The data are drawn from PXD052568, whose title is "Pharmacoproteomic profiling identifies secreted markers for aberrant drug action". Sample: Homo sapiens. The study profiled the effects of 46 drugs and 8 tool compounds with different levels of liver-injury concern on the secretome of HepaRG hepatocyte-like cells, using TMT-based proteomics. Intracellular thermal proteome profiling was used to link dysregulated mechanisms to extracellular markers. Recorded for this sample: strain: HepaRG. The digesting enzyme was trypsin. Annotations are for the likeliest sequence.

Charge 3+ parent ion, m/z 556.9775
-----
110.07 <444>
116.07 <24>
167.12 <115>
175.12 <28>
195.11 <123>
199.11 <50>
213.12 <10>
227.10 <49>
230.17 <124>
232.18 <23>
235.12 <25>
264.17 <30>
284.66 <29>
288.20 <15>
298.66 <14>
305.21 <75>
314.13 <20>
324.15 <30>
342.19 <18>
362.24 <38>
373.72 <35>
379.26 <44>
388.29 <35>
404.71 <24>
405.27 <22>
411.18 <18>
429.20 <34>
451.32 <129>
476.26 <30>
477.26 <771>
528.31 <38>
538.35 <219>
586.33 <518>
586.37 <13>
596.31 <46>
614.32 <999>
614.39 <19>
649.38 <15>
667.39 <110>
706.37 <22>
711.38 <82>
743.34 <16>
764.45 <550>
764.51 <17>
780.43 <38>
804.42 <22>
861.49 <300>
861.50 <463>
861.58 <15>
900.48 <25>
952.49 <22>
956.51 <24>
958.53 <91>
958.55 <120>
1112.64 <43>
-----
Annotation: y1 +K(tmtpro) at 451.32; y2 +S at 538.35; y3 +E at 667.39; y4 +P at 764.45; y5 +P at 861.50; y6 +P at 958.55; y7++ +P at 528.31; b1 +(tmtpro)-G at 362.24; b2 +D at 477.26; b3 +H at 614.32; b4 +P at 711.38; b5++ +P at 404.71; y4-H2O++ at 373.72; b3-H2O at 596.31; b3-H2O++ at 298.66; a3 at 586.33; internal PP-CO at 167.12; internal PP at 195.11; internal PE-CO at 199.11; internal PE at 227.10; internal HP at 235.12; internal PES at 314.13; internal PPE at 324.15; H immonium at 110.07; cleaved tag at 305.21
Assignment: (tmtpro)-GDHPPPPESK(tmtpro)
Posterior probability: 0.99
Formula: C62[13C]14H119N15[15N]4O22 | Mass error: -1.3 ppm | Explained intensity: 81% | Cleavages seen: 9 of 9 | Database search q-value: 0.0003 | Source protein: Rab-interacting lysosomal protein (RILP, Q96NA2) | Residues: 330-339 | Species: Homo sapiens | Precursor neutral mass: 1667.911 Da